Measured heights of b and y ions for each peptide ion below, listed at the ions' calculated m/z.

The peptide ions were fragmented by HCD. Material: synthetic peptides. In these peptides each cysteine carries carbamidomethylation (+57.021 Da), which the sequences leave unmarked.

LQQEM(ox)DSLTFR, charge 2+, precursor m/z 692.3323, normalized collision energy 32
(175.1190, 29%) (y1)
(242.1499, 100%) (b2)
(322.1874, 30%) (y2)
(370.2085, 11%) (b3)
(423.2350, 45%) (y3)
(443.2104, 8%) (y7++)
(499.2511, 4%) (b4)
(536.3191, 22%) (y4)
(571.7610, 5%) (y9++)
(623.3511, 73%) (y5)
(635.7902, 7%) (y10++)
(738.3781, 49%) (y6)
(885.4135, 43%) (y7)
(1014.4561, 52%) (y8)
(1062.4772, 4%) (b9)
(1142.5146, 98%) (y9)

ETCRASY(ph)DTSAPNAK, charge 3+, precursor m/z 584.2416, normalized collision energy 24
(147.1128, 3%) (y1)
(215.1264, 1%) (y4++)
(218.1499, 3%) (y2)
(231.0975, 5%) (b2)
(294.1610, 2%) (y6++)
(332.1928, 2%) (y3)
(344.6848, 9%) (y7++)
(353.1529, 1%) (b6++)
(429.2456, 62%) (y4)
(474.6677, 4%) (b7++)
(500.2827, 44%) (y5)
(532.1812, 13%) (b8++)
(567.2292, 7%) (y10++)
(582.7050, 16%) (b9++)
(587.3148, 100%) (y6)
(602.7477, 1%) (y11++)
(618.2664, 3%) (b5)
(626.2210, 2%) (b10++)
(680.7983, 8%) (y12++)
(688.3624, 26%) (y7)
(705.2985, 4%) (b6)
(760.8136, 28%) (y13++)
(803.3893, 34%) (y8)
(811.3375, 5%) (y14++)
(948.3281, 1%) (b7)
(1063.3551, 5%) (b8)

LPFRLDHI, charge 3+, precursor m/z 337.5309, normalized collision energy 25
(132.1019, 6%) (y1)
(269.1608, 9%) (y2)
(400.7243, 18%) (y6++)
(440.2454, 20%) (b7++)
(449.2507, 100%) (y7++)
(497.2718, 1%) (y4)
(514.3137, 2%) (b4)
(653.3729, 3%) (y5)
(742.4246, 2%) (b6)
(800.4413, 8%) (y6)

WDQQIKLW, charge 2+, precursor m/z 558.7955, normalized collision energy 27
(205.0972, 100%) (y1)
(302.1135, 39%) (b2)
(318.1812, 54%) (y2)
(408.2423, 13%) (y6++)
(430.1721, 20%) (b3)
(446.2762, 65%) (y3)
(456.7505, 8%) (b7++)
(558.2307, 22%) (b4)
(559.3602, 25%) (y4)
(671.3148, 32%) (b5)
(687.4188, 27%) (y5)
(799.4097, 16%) (b6)
(815.4774, 43%) (y6)
(912.4938, 63%) (b7)
(930.5043, 67%) (y7)

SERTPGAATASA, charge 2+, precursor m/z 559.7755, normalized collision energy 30
(177.0870, 100%) (y2)
(217.0819, 6%) (b2)
(248.1241, 19%) (y3)
(349.1718, 5%) (y4)
(350.1747, 11%) (b7++)
(373.1830, 8%) (b3)
(385.6932, 37%) (b8++)
(420.2089, 6%) (y5)
(436.2170, 79%) (b9++)
(471.7356, 37%) (b10++)
(474.2307, 18%) (b4)
(515.2516, 34%) (b11++)
(628.3049, 11%) (b6)
(699.3420, 40%) (b7)
(770.3792, 85%) (b8)
(871.4268, 58%) (b9)
(942.4639, 81%) (b10)